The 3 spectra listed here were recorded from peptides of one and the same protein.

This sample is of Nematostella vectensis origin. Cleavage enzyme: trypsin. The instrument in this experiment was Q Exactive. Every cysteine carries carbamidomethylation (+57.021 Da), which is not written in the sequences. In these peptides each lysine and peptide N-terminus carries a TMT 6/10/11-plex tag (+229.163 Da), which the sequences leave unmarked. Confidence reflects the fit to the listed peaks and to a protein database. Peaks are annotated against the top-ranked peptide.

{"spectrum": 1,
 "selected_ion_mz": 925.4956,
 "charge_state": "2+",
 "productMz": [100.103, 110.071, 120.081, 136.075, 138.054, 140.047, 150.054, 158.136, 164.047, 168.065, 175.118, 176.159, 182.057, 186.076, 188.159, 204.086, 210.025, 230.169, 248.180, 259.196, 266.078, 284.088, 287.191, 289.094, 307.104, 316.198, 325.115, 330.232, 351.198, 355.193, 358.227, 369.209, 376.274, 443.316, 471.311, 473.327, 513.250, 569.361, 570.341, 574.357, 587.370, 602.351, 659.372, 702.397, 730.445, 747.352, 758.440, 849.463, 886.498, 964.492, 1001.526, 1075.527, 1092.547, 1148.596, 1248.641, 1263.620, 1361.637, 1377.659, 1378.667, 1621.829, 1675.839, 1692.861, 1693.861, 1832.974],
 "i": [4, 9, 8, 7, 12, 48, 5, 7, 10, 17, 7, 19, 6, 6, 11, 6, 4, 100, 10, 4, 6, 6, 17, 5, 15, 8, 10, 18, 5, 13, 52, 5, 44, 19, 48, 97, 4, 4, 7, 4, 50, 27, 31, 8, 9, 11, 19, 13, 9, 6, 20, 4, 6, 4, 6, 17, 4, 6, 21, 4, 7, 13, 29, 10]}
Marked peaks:
376.274 → y1+ +K
473.327 → y2+ +P
587.370 → y3+ +N
702.397 → y4+ +D
849.463 → y5+ +F
964.492 → y6+ +D
1092.547 → y7+ +Q
1248.641 → y9+ +GV
287.191 → b1+ +G
358.227 → b2+ +A
471.311 → b3+ +I
602.351 → b4+ +M
659.372 → b5+ +G
758.440 → b6+ +V
886.498 → b7+ +Q
1001.526 → b8+ +D
1148.596 → b9+ +F
1263.620 → b10+ +D
1377.659 → b11+ +N
569.361 → y3-H2O+
570.341 → y3-NH3+
1075.527 → y7-NH3+
259.196 → a1+
330.232 → a2+
443.316 → a3+
574.357 → a4+
730.445 → a6+
120.081 → Imm-F
230.169 → intact tag
Match: GAIMGVQDFDNPK
Certainty: confident
Other candidates: none close

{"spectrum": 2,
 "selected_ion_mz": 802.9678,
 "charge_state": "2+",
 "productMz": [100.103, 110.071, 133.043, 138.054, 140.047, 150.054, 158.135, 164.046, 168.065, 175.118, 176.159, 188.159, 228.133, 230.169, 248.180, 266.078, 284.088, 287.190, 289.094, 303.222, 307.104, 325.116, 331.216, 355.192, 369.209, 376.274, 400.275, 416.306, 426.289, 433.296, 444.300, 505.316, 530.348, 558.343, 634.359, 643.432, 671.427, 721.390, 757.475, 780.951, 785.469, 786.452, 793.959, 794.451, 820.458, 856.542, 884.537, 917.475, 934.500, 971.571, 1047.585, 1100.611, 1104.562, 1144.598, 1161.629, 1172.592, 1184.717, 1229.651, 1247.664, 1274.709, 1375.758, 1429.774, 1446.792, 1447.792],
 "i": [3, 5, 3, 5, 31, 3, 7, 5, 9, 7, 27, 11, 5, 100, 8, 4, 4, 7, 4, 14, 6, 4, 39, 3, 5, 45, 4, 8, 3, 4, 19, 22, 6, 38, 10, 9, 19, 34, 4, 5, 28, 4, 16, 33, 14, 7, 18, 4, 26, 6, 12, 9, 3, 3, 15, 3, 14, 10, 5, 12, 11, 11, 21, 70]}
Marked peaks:
376.274 → y1+ +K
505.316 → y2+ +E
634.359 → y3+ +E
721.390 → y4+ +S
820.458 → y5+ +V
934.500 → y6+ +N
1047.585 → y7+ +L
1161.629 → y8+ +N
1274.709 → y9+ +L
331.216 → b1+ +T
444.300 → b2+ +L
558.343 → b3+ +N
671.427 → b4+ +L
785.469 → b5+ +N
884.537 → b6+ +V
971.571 → b7+ +S
1100.611 → b8+ +E
1229.651 → b9+ +E
917.475 → y6-NH3+
1144.598 → y8-NH3+
426.289 → b2-H2O+
303.222 → a1+
416.306 → a2+
530.348 → a3+
643.432 → a4+
757.475 → a5+
856.542 → a6+
793.959 → p-H2O++
794.451 → p-NH3++
228.133 → internal LN
230.169 → intact tag
Match: TLNLNVSEEK
Certainty: confident
Other candidates: none close

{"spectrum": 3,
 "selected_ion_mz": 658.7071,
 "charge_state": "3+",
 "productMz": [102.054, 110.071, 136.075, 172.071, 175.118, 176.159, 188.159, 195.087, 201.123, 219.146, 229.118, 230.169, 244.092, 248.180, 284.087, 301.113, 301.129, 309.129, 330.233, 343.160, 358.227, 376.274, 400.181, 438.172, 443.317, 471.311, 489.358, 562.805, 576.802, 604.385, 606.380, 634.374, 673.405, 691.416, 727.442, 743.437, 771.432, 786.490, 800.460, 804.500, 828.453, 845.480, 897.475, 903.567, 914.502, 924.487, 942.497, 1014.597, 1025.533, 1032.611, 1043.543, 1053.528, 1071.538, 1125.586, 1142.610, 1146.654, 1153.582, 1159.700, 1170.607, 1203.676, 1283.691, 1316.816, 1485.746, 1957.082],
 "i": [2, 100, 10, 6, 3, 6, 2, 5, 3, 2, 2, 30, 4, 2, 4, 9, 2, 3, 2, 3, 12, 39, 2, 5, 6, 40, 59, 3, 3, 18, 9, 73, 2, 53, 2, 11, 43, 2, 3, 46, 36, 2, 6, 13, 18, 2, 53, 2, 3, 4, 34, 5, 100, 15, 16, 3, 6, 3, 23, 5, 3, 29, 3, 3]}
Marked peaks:
376.274 → y1+ +K
489.358 → y2+ +I
604.385 → y3+ +D
691.416 → y4+ +S
804.500 → y5+ +L
903.567 → y6+ +V
1032.611 → y7+ +E
1146.654 → y8+ +N
1203.676 → y9+ +G
358.227 → b2+ +GA
471.311 → b3+ +I
634.374 → b4+ +Y
771.432 → b5+ +H
828.453 → b6+ +G
942.497 → b7+ +N
1071.538 → b8+ +E
1170.607 → b9+ +V
1283.691 → b10+ +L
1485.746 → b12+ +SD
673.405 → y4-H2O+
786.490 → y5-H2O+
1014.597 → y7-H2O+
924.487 → b7-H2O+
1053.528 → b8-H2O+
1153.582 → b9-NH3+
576.802 → b9-H2O++
330.233 → a2+
443.317 → a3+
606.380 → a4+
743.437 → a5+
800.460 → a6+
914.502 → a7+
1043.543 → a8+
1142.610 → a9+
172.071 → internal GN
195.087 → internal HG
201.123 → internal LS
229.118 → internal EV
244.092 → internal NE
301.113 → internal GNE
301.129 → internal YH
309.129 → internal HGN
343.160 → internal NEV
400.181 → internal GNEV
438.172 → internal HGNE
102.054 → Imm-E
110.071 → Imm-H
136.075 → Imm-Y
230.169 → intact tag
Match: GAIYHGNEVLSDIK
Certainty: confident
Other candidates: none close

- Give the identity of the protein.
  phosphatidylinositol 3-kinase (NEMVEDRAFT_v1g242402, A7S2J3).

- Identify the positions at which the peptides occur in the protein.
  GAIMGVQDFDNPK (229-241), GAIYHGNEVLSDIK (348-361), TLNLNVSEEK (999-1008).

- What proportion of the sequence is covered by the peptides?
  A total of 37 of 1041 residues (4%).